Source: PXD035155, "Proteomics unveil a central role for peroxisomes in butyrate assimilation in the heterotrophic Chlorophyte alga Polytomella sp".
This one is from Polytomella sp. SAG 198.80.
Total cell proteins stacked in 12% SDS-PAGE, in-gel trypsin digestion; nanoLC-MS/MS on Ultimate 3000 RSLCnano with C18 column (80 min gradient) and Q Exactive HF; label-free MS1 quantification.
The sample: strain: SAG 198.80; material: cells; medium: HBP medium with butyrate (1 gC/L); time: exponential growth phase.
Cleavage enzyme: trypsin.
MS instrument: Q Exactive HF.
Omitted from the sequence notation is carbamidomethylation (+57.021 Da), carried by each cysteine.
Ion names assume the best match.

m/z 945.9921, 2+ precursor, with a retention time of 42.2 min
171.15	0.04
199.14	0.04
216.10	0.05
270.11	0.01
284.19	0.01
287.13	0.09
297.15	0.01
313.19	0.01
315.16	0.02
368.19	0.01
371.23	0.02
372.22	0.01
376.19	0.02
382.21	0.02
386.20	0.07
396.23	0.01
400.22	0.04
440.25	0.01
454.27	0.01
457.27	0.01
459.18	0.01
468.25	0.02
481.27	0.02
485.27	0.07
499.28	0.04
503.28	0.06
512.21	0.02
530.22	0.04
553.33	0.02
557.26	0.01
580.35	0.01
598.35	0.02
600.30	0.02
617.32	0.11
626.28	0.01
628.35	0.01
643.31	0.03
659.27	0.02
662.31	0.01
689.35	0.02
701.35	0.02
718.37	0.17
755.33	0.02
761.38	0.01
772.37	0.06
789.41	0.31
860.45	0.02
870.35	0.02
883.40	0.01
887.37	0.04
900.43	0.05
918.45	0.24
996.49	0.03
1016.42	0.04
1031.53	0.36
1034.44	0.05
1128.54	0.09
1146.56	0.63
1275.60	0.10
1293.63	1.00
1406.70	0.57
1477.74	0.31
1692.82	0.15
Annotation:
m/z 171.15: a2
m/z 199.14: b2
m/z 216.10: internal-SQ
m/z 287.13: internal-SQA
m/z 297.15: internal-VSQ-H2O
m/z 313.19: internal-QAL
m/z 315.16: internal-VSQ
m/z 371.23: y3-H2O
m/z 376.19: internal-LFD
m/z 386.20: internal-VSQA
m/z 396.23: b4-H2O
m/z 400.22: internal-SQAL
m/z 457.27: a5
m/z 459.18: internal-TNNE
m/z 468.25: b5-NH3
m/z 485.27: b5
m/z 503.28: y4
m/z 580.35: b6-H2O
m/z 598.35: b6
m/z 600.30: y5-NH3
m/z 617.32: y5
m/z 701.35: y6-NH3
m/z 718.37: y6
m/z 772.37: y7-NH3
m/z 789.41: y7
m/z 860.45: b8
m/z 900.43: y8-H2O
m/z 918.45: y8
m/z 1031.53: y9
m/z 1146.56: y10
m/z 1293.63: y11
m/z 1406.70: y12
m/z 1477.74: y13
m/z 1692.82: y15
Peptide call: VVSQALFDLEATNNELK, probability 0.99
Modifications: none
Chemical formula: C83H135N21O29
Calculated mass: 1889.9735 Da
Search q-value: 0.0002
Measured neutral mass: 1889.970 Da
Order taken from the database: S3-Q4, N14-K17